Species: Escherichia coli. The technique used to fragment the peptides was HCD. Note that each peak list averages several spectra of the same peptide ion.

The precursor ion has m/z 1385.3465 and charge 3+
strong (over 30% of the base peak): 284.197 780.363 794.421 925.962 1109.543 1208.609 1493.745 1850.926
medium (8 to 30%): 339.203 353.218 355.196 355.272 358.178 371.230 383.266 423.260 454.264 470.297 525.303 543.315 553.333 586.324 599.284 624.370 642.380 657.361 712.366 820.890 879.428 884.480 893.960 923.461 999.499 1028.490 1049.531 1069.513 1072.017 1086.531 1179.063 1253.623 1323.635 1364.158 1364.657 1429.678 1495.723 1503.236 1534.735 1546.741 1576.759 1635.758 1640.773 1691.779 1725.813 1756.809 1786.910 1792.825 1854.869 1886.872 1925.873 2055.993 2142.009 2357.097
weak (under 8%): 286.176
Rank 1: LAVVSTANQDSPLMGEAISGASGFPIM[+15.9949]GLDVWEHAYYLK (firm, 99%)
Mods: oxidation on M27
Monoisotopic mass: 4153.0177 Da
Intensity explained: 69%
Protein's organism: Escherichia coli
Order taken from the database: L1-V3, T6-A7, N8-Q9, P12-L13, G15-I18, S19-A21, S22-F24, P25-I26, G28-L29, Y37-K39
Assigned peaks: 284.197 = b3 | 1850.926 = y15 | 925.962 = y15 2+ | 1109.543 = y8 | 1493.745 = y12 | 794.421 = y6 | 1208.609 = y9 | 1323.635 = y10 | 1534.735 = y28 2+ | 383.266 = b4 | 1786.910 = y15-CH4SO | 1364.657 = y25 2+ 13C | 923.461 = y7 | 657.361 = y5 | 586.324 = y4 | 423.260 = y3 | 355.272 = a4 | 1640.773 = y13 | 999.499 = b10 | 2357.097 = y21 | 1429.678 = y26 2+ | 884.480 = b9 | 1179.063 = y21 2+ | 1086.531 = b11 | 893.960 = y15-CH4SO 2+ | 2142.009 = y18 | 1756.809 = y32 2+ | 1576.759 = y13-CH4SO | 1364.158 = y25 2+ | 1635.758 = y30 2+ | 820.890 = y13 2+ | 599.284 = internal PLMGEA | 624.370 = b7-H2O | 1069.513 = b11-NH3 | 553.333 = b6-H2O | 642.380 = b7 | 358.178 = internal PIM[+15.9949] | 470.297 = b5 | 286.176 = internal VVS